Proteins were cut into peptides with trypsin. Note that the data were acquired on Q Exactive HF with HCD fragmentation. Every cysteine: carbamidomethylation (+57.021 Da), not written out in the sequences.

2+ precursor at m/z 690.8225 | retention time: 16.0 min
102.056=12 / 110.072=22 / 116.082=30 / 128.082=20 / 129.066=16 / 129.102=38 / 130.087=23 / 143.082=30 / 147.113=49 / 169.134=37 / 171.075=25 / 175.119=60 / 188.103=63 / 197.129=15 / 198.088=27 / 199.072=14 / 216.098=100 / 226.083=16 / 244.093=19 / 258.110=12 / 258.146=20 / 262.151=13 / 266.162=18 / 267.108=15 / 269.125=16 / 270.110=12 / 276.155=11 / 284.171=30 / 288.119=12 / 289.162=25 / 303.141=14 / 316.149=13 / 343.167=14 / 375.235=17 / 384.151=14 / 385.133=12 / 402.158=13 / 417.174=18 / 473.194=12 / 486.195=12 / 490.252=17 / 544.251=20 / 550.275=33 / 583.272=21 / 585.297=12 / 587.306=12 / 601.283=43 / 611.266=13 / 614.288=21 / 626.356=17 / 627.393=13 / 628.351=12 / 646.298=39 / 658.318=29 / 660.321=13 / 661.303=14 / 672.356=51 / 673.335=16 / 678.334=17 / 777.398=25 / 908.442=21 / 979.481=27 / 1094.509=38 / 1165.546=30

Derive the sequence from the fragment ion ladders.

Precursor: m/z 690.8225; charge: 2+; neutral mass: 1379.630 Da.

y-ion ladder, read starting at the C-terminus, from H2O plus a proton (19.018):
y1 147.113: +128.095 = K
y2 284.171: +137.058 = H
y4 550.275: +266.104 = a mass that would fit E + H
y5 678.334: +128.059 = Q
y6 777.398: +99.064 = V
y7 908.442: +131.044 = M
y8 979.481: +71.039 = A
y9 1094.509: +115.028 = D
y10 1165.546: +71.037 = A
Delta (MH+ - last y): 215.09 = a mass that would fit N + T, or Q + S

The b ladder begins at 1.007 (a proton) and is read from the N-terminus:
b2 216.098: +215.091 = a mass that would fit N + T, or Q + S
b 402.158: +186.060 = a mass that would fit W, or A + D, or E + G
b 473.194: +71.036 = A

These singly charged ions give only part of the sequence: <gap 215.091>ADAMVQ<gap 266.104>HK.

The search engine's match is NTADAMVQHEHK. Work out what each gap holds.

215.091 = NT (calculated 215.091)
266.104 = HE (calculated 266.102)
Total: 1379.625 Da calculated, 1379.630 Da from the precursor.

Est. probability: 99%
Peak assignments: y1 = 147.11, y2 = 284.17, y4 = 550.28, y5 = 678.33, y6 = 777.40, y7 = 908.44, y8 = 979.48, y9 = 1094.51, y10 = 1165.55, y10²⁺ = 583.27, b2 = 216.10, b4 = 402.16, b5 = 473.19, y1-H2O = 129.10, y1-NH3 = 130.09, y2-H2O = 266.16, y5-H2O = 660.32, y5-NH3 = 661.30, b2-H2O = 198.09, b2-NH3 = 199.07, b3-H2O = 269.13, b3-NH3 = 270.11, b4-H2O = 384.15, b4-NH3 = 385.13, a2 = 188.10, int. ADA = 258.11, int. HE = 267.11, int. TAD = 288.12, immonium E = 102.06, immonium H = 110.07